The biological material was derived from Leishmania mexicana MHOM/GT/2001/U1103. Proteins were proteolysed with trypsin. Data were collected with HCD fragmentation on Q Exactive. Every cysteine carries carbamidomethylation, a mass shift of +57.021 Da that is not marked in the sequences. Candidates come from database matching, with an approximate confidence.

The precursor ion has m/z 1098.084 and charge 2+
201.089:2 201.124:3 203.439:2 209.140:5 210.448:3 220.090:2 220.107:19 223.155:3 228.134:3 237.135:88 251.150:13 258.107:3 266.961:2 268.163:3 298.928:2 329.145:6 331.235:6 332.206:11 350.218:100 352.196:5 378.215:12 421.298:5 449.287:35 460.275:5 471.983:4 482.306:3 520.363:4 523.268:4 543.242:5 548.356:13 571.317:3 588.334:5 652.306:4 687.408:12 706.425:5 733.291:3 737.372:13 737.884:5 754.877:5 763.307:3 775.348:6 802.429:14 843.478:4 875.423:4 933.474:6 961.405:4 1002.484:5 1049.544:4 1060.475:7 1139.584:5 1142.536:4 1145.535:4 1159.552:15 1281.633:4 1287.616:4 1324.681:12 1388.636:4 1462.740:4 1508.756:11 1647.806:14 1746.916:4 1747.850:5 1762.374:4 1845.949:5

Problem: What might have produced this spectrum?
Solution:
* VHLVVGEHGQSHIDVQEAIK	0.99

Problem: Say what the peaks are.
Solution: [(331.235, "y3"), (460.275, "y4"), (588.334, "y5"), (687.408, "y6"), (802.429, "y7"), (1324.681, "y12"), (1647.806, "y15"), (1845.949, "y17"), (237.135, "b2"), (350.218, "b3"), (449.287, "b4"), (548.356, "b5"), (1508.756, "b14"), (754.877, "b14++"), (332.206, "b3-H2O"), (209.140, "a2"), (520.363, "a5"), (223.155, "HL-CO internal"), (228.134, "VQ internal"), (251.150, "HL internal"), (258.107, "QE internal"), (329.145, "QEA internal")]

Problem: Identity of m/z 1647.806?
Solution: At m/z 1647.806: y15, corresponding to the last 15 residues (GEHGQSHIDVQEAIK), charge 1+.

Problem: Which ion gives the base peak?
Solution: That peak, m/z 350.218, is b3: the first 3 residues (VHL), charge 1+.